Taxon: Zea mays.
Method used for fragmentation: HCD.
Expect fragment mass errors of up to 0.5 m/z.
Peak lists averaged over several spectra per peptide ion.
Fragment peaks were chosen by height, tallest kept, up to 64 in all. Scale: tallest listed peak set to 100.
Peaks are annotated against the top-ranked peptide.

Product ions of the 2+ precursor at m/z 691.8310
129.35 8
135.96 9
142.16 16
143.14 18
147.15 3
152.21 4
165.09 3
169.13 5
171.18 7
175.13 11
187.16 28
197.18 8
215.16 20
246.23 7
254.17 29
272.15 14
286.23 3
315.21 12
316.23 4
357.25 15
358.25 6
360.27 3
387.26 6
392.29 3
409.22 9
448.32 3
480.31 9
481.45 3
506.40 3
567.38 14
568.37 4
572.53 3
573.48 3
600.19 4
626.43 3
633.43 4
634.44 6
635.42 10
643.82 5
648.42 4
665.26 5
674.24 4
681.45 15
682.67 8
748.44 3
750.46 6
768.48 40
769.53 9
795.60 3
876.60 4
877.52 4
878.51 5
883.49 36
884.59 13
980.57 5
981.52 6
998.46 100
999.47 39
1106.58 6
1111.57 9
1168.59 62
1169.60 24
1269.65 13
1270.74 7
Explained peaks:
ion	m/z
y9	998.46
y11	1168.59
y7	768.48
y9 13C	999.47
y8	883.49
b3-H2O	254.17
a2	187.16
y11 13C	1169.60
b2	215.16
a4	357.25
y6	681.45
b3	272.15
y5	567.38
y8 13C	884.59
y12	1269.65
y1	175.13
y12²⁺	635.42
immonium Y	135.96
y3	409.22
y7 13C	769.53
y10	1111.57
y4	480.31
b2-H2O	197.18
y12 13C	1270.74
y2	246.23
y7-H2O	750.46
y9-NH3	981.52
y9-H2O	980.57
y5 13C	568.37
y4 13C	481.45
y3-NH3	392.29
Leading candidate: ITGIDDSNSAYAR, probability 99%
PTMs: none
Formula: C57H91N17O23
Bond coverage: 12 of 12